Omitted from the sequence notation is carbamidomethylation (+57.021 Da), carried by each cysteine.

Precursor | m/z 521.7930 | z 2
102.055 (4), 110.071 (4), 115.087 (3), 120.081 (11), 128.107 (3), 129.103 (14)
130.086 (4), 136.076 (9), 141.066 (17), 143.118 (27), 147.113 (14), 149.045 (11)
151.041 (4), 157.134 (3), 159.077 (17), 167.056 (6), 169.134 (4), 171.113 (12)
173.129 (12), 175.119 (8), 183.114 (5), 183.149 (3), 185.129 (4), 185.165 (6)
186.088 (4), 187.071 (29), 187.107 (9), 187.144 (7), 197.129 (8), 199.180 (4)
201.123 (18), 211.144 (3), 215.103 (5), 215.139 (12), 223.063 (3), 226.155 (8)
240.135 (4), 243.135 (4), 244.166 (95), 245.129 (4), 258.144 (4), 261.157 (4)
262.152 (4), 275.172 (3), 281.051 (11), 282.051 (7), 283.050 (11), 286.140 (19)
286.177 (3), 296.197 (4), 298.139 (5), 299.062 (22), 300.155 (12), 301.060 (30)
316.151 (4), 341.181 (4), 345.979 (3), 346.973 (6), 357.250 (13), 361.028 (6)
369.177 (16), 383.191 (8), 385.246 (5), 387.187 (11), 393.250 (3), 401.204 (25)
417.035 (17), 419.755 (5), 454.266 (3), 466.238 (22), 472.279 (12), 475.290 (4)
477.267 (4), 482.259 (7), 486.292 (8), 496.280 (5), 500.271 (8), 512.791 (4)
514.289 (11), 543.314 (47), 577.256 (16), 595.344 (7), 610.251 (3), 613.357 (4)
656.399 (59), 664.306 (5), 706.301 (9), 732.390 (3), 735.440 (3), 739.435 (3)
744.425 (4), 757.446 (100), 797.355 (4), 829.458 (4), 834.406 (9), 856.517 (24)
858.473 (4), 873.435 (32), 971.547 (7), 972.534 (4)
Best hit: ADVTLADIPK [firm]
Mods: none
Theoretical neutral mass: 1041.5706 Da
Error: +0.8 ppm
Backbone bonds with an ion: 9 of 9
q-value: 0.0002
Source protein: AsmA protein (VC_1039, Q9KT66)
Residues: 356-365
Organism: Vibrio cholerae
Neutral mass: 1041.571 Da
Peaks accounted for: 757.45 (y7) | 244.17 (y2) | 656.40 (y6) | 543.31 (y5) | 187.07 (b2) | 401.20 (internal TLAD) | 856.52 (y8) | 286.14 (b3) | 201.12 (internal VT) | 159.08 (a2) | 369.18 (b4-H2O) | 129.10 (y1-H2O) | 147.11 (y1) | 357.25 (y3) | 300.16 (internal LAD) | 173.13 (internal VT-CO) | 215.14 (internal TL) | 472.28 (y4) | 387.19 (b4) | 187.11 (internal DV-CO) | 197.13 (internal TL-H2O) | 226.16 (y2-H2O) | 500.27 (b5) | 971.55 (y9) | 187.14 (internal TL-CO) | 482.26 (b5-H2O) | 183.11 (internal VT-H2O) | 215.10 (internal DV) | 385.25 (internal VTLA) | 419.76 (y8-H2O(2+)) | 298.14 (internal DVT-H2O) | 258.14 (a3) | 477.27 (y9-H2O(2+)) | 130.09 (y1-NH3) | 185.13 (internal LA) | 316.15 (internal DVT) | 512.79 (parent-H2O(2+)) | 157.13 (internal LA-CO) | 211.14 (internal IP) | 183.15 (internal IP-CO) | 454.27 (y4-H2O) | 286.18 (internal TLA) | 739.44 (y7-H2O)

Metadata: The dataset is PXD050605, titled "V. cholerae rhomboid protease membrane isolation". Biological source: Vibrio cholerae O1 biovar El Tor str. N16961. Conditions of this sample: strain: N16961; material: membrane fraction; fraction: gel band 10. The proteins underwent trypsin digestion. What were the spectra measured on? Orbitrap Fusion Lumos.